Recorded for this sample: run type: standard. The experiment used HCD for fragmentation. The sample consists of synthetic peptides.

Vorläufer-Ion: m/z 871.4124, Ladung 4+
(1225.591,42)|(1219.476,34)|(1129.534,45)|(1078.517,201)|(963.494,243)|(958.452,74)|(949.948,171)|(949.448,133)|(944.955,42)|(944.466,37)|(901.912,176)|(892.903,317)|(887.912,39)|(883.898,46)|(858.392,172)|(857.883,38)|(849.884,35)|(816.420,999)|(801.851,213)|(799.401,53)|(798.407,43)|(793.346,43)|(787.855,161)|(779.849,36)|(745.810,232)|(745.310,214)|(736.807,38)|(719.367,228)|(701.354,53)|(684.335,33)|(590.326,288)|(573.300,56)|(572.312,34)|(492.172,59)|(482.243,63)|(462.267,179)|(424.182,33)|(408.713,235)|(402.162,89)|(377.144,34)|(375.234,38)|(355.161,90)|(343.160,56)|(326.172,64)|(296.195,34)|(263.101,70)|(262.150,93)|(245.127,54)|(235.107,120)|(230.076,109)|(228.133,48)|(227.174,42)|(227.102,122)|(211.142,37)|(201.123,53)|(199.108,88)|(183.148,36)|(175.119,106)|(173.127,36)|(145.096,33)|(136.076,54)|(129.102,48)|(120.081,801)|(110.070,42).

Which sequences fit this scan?
1. ATNDYEHC[+57.0215]LDRNILSLINDFDFPEQSISR - 0.99

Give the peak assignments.
175.119 -> y1, 262.150 -> y2, 375.234 -> y3, 462.267 -> y4, 590.326 -> y5, 719.367 -> y6, 816.420 -> y7, 408.713 -> y7(2+), 963.494 -> y8, 482.243 -> y8(2+), 1078.517 -> y9, 1225.591 -> y10, 402.162 -> b4, 1219.476 -> b10, 745.310 -> b12(2+), 801.851 -> b13(2+), 858.392 -> b14(2+), 901.912 -> b15(2+), 958.452 -> b16(2+), 1129.534 -> b19(2+), 245.127 -> y2-17, 572.312 -> y5-18, 573.300 -> y5-17, 701.354 -> y6-18, 798.407 -> y7-18, 799.401 -> y7-17, 793.346 -> b13-17(2+), 849.884 -> b14-17(2+), 892.903 -> b15-18(2+), 949.448 -> b16-18(2+), 949.948 -> b16-17(2+), 145.096 -> a2, 173.127 -> internal LS-28, 199.108 -> internal PE-28, 201.123 -> internal LS, 227.102 -> internal PE, 227.174 -> internal IL, 228.133 -> internal NI, 230.076 -> internal ND, 235.107 -> internal DF-28, 263.101 -> internal DF, 343.160 -> internal IND, 355.161 -> internal PEQ, 377.144 -> internal NDF, 492.172 -> internal NDFD, 110.070 -> immonium H, 120.081 -> immonium F, 136.076 -> immonium Y, 745.810 -> b12(2+) 13C

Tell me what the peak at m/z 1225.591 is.
mz=1225.591; ion=y10; description=the last 10 residues (FDFPEQSISR), charge 1+

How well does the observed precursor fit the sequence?
Calculated m/z: 871.4125; error: -0.1 ppm.

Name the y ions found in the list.
y1, y2, y3, y4, y5, y6, y7, y8, y9 and y10.